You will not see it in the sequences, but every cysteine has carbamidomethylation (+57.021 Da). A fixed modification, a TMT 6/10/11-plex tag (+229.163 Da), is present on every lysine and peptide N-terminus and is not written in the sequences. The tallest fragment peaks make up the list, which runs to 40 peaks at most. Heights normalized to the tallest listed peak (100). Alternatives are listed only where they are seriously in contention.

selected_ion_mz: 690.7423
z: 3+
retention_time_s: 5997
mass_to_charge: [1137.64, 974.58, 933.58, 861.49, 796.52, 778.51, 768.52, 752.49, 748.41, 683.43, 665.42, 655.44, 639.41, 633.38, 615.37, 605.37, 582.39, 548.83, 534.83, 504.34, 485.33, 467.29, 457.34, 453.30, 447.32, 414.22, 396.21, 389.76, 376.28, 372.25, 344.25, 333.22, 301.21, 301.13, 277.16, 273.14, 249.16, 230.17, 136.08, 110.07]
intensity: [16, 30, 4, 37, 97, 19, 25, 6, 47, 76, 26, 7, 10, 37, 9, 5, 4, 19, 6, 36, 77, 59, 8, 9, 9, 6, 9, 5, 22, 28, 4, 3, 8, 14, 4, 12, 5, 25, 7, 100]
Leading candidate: AALPTIHYLIDEGAK 0.99
Mods: only the fixed ones | Chemical formula: C90[13C]8H158N20[15N]2O26 | Theoretical neutral mass: 2069.1927 Da | Mass error: +6.0 ppm | Share of listed intensity explained: 95% | Source protein: Phosphoglycerate kinase (pgk, B8FXW2) | Location: 41-55 | Protein's organism: Desulfitobacterium hafniense | Observed mass: 2069.205 Da | Order not shown by the fragments: none
Fragment matches: y(1) = 376.28, y(2) = 447.32, y(3) = 504.34, y(4) = 633.38, y(5) = 748.41, y(6) = 861.49, y(7) = 974.58, y(8) = 1137.64, b(1) = 301.21, b(2) = 372.25, b(3) = 485.33, b(4) = 582.39, b(5) = 683.43, b(6) = 796.52, b(7) = 933.58, b(7)²⁺ = 467.29, b(8)²⁺ = 548.83, b(9)²⁺ = 605.37, y(4)-H2O = 615.37, b(5)-H2O = 665.42, b(6)-H2O = 778.51, a(2) = 344.25, a(3) = 457.34, a(5) = 655.44, a(6) = 768.52, internal YL-CO = 249.16, internal HY-CO = 273.14, internal YL = 277.16, internal HY = 301.13, internal IHY = 414.22, immonium H = 110.07, immonium Y = 136.08, intact tag = 230.17

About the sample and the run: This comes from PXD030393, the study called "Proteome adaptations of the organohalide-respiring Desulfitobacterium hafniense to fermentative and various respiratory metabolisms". Biological source: Desulfitobacterium hafniense DCB-2. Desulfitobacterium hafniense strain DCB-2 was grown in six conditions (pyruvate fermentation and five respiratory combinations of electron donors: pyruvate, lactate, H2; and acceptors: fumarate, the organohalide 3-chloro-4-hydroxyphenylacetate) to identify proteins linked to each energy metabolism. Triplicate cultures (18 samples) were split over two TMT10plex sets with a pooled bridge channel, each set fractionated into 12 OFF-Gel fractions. Recorded for this sample: strain: DCB-2; material: cells; extract: OFF-Gel peptide fraction; fraction: 05. Enzyme used for proteolysis: trypsin. Tandem mass spectra were obtained on Orbitrap Fusion Lumos by means of HCD fragmentation.